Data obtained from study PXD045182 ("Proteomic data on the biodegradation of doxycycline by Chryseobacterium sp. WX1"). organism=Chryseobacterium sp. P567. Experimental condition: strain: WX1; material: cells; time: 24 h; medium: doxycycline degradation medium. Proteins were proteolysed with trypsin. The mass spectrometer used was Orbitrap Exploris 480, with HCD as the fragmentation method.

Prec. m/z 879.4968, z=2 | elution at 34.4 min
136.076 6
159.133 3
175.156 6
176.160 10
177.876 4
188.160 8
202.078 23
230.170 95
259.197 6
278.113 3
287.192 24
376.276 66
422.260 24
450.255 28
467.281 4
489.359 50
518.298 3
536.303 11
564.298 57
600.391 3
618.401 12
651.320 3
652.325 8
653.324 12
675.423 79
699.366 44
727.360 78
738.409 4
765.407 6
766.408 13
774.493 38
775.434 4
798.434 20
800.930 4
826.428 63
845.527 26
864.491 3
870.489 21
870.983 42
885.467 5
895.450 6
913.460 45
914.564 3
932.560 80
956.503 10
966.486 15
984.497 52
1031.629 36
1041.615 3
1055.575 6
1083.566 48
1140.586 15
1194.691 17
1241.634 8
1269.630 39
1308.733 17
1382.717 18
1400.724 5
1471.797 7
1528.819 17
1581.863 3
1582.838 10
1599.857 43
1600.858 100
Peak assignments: 376.276 [y1]; 489.359 [y2]; 618.401 [y3]; 675.423 [y4]; 774.493 [y5]; 845.527 [y6]; 932.560 [y7]; 1031.629 [y8]; 1194.691 [y9]; 1308.733 [y10]; 1471.797 [y11]; 287.192 [b1]; 450.255 [b2]; 564.298 [b3]; 727.360 [b4]; 826.428 [b5]; 913.460 [b6]; 984.497 [b7]; 1083.566 [b8]; 1140.586 [b9]; 1269.630 [b10]; 1382.717 [b11]; 600.391 [y3-H2O]; 895.450 [b6-H2O]; 966.486 [b7-H2O]; 259.197 [a1]; 422.260 [a2]; 536.303 [a3]; 699.366 [a4]; 798.434 [a5]; 885.467 [a6]; 956.503 [a7]; 1055.575 [a8]; 1241.634 [a10]; 870.489 [precursor-H2O++]; 870.983 [precursor-NH3++]; 278.113 [int YN]; 136.076 [immonium Y]; 230.170 [cleaved tag]
Interpretation: [TMT6plex]-GYNYVSAVGELK[TMT6plex]
Probability correct: 0.50
Other candidates: [TMT6plex]-GYNYVSAVGEIK[TMT6plex] (confidence 0.50)
These differ only by I and L, which have the same mass.